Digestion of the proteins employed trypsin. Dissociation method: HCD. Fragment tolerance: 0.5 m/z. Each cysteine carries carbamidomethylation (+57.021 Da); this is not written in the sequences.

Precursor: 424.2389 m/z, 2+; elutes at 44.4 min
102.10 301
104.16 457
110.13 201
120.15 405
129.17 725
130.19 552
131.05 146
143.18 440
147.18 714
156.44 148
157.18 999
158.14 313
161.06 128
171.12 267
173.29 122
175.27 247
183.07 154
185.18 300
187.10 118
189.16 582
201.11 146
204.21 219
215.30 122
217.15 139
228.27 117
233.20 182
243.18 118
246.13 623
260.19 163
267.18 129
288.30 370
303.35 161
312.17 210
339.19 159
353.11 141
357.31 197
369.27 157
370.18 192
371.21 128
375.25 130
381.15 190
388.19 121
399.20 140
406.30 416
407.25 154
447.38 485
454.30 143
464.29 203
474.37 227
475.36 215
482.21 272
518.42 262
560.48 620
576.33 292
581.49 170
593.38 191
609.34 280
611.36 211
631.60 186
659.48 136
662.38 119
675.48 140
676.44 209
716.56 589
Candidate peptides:
* MGVLGSVGK, probability 0.99
Mods: none; Formula: C36H66N10O11S; Error: -0.1 ppm; Explained intensity: 29%; Cleavages seen: 7 of 8; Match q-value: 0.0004; Species: Deinococcus radiodurans; Neutral mass: 846.463 Da; Stretches of unproven order: G5-S6
Assigned peaks:
y1-H2O+ 129.17
y1+ 147.18
b2-H2O+ 171.12
b2+ 189.16
y2+ 204.21
a3+ 260.19
b3+ 288.30
y3+ 303.35
y5+ 447.38
y6+ 560.48
y7+ 659.48
y8+ 716.56